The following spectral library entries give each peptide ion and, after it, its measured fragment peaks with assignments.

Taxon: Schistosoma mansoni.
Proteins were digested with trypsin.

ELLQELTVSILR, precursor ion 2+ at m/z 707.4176
(101.068, 11)
(102.055, 7) a1
(110.071, 5)
(120.081, 11)
(129.102, 7)
(131.118, 12)
(136.076, 8)
(173.128, 5) int TV-CO
(175.118, 29) y1
(197.128, 15)
(199.180, 5)
(201.123, 8) int TV
(215.138, 79) a2
(225.123, 19) b2-H2O
(240.097, 5) int QE-H2O
(241.081, 5)
(242.149, 22) int LQ
(243.133, 54) b2
(258.108, 14) int QE
(271.175, 9) y2-NH3
(288.202, 10) y2
(326.170, 6)
(338.208, 11) b3-H2O
(354.165, 9)
(355.233, 5) int LLQ
(356.216, 6) b3
(371.191, 14) int LQE
(401.286, 6) y3
(437.201, 7)
(459.217, 5)
(488.318, 33) y4
(587.386, 26) y5
(688.434, 68) y6
(801.517, 73) y7
(912.545, 11) y8-H2O
(930.559, 100) y8
(1040.602, 22) y9-H2O
(1041.596, 29) y9-NH3
(1058.617, 72) y9
(1171.701, 27) y10
Estimated probability: 0.99

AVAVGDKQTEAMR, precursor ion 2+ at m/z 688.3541
(99.766, 3)
(110.071, 11)
(129.102, 11)
(143.118, 39) a2
(147.100, 2)
(171.113, 44) b2
(175.119, 15) y1
(197.129, 2)
(198.537, 10)
(198.548, 5)
(206.821, 2)
(242.150, 43) b3
(305.924, 2)
(307.812, 2)
(335.150, 11)
(340.162, 3)
(377.198, 4) y3
(395.180, 3)
(395.215, 10)
(395.253, 11)
(395.281, 6)
(395.304, 4)
(399.063, 3)
(506.240, 4) y4
(529.437, 3)
(569.099, 3)
(583.050, 3)
(607.288, 15) y5
(735.346, 20) y6
(745.094, 3)
(863.442, 40) y7
(924.364, 18)
(962.370, 5)
(978.464, 12) y8
(1035.491, 100) y9
(1037.440, 5)
(1076.232, 5)
(1134.554, 19) y10
(1205.593, 29) y11
(1363.299, 5)
Estimated probability: 0.99

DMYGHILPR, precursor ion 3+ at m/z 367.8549
(84.045, 3)
(84.082, 8)
(86.097, 46) Imm-L/I
(88.040, 14) a1
(104.053, 13) Imm-M
(110.072, 47) Imm-H
(120.081, 6)
(129.103, 9)
(130.086, 2)
(136.076, 30) Imm-Y
(138.066, 2)
(147.113, 3)
(153.066, 11)
(159.059, 6)
(160.498, 2)
(167.093, 7) int GH-CO
(171.077, 63)
(175.119, 19) y1
(178.061, 8)
(195.088, 21) int GH
(200.021, 4)
(219.080, 34) a2
(223.156, 13) int HI-CO
(251.151, 5) int HI
(255.145, 14) y2-NH3
(267.117, 4)
(272.172, 27) y2
(308.173, 4) int GHI
(318.204, 8) y5²⁺
(340.142, 3)
(346.226, 2)
(346.715, 2) y6²⁺
(358.151, 21) int YGH
(385.256, 48) y3
(403.522, 3)
(443.241, 3)
(498.340, 100) y4
(635.400, 8) y5
(692.420, 19) y6
(906.052, 2)
Estimated probability: 0.99

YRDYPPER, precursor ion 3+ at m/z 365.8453
(84.045, 11) Imm-E-H2O
(84.081, 59)
(86.097, 69)
(87.056, 3)
(110.071, 57)
(112.087, 5) Imm-R-NH3
(115.087, 5)
(119.049, 3)
(120.081, 36)
(129.103, 34)
(130.086, 12)
(136.076, 63) Imm-Y
(147.112, 17)
(158.092, 5) y1-NH3
(173.128, 5)
(175.119, 53) y1
(185.165, 8)
(221.103, 24)
(225.098, 5)
(232.140, 3)
(246.156, 6)
(285.135, 5)
(289.161, 5)
(303.145, 9) b2-NH3
(304.161, 4) y2
(314.146, 3)
(359.240, 9)
(363.213, 13)
(384.188, 4) y3-NH3
(401.214, 100) y3
(407.204, 3) a3
(435.198, 72) b3
(463.191, 4)
(498.266, 12) y4
(517.274, 3)
(517.345, 4)
(570.267, 42) a4
(598.262, 55) b4
(610.405, 3)
(937.853, 4)
Estimated probability: 0.99